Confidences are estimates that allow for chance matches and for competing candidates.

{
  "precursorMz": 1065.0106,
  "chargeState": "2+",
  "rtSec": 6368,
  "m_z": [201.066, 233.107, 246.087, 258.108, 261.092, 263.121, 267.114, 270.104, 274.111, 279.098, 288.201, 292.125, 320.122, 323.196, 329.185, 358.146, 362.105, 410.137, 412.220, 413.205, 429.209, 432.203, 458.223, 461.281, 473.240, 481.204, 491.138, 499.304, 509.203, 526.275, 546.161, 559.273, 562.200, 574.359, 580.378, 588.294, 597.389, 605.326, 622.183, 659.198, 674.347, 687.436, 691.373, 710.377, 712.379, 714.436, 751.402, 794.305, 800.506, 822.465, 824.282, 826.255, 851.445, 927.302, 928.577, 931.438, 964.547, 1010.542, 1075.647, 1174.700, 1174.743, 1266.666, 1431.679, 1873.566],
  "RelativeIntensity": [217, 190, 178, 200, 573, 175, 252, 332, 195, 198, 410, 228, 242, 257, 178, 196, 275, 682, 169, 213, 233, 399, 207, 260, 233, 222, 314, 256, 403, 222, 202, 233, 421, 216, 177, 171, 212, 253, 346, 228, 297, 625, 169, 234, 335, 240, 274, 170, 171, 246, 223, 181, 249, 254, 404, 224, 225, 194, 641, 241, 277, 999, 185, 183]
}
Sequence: MEMDDFGEVFQIILNTVK
Estimated probability: 90%
PTMs: none; Elemental formula: C95H149N21O30S2; Theoretical neutral mass: 2128.0221 Da; Error: -7.2 ppm; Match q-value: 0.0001
Fragment matches: 1075.65 is y(9), 687.44 is y(6), 261.09 is b(2), 928.58 is y(8), 622.18 is b(5), 1174.70 is y(10), 574.36 is y(5)

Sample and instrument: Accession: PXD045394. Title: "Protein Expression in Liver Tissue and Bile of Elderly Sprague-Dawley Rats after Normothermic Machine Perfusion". The sample originates from Rattus norvegicus. Liver tissue homogenized and lyophilized; bile after 6 h perfusion; FASP digestion and desalting; nanoHPLC (UltiMate 3000) coupled to ESI-QTOF Impact II; ProteinScape label-free quantification, emPAI for bile. The sample: strain: Sprague-Dawley; material: liver tissue. The digest was prepared with trypsin. The measurements were made on impact II.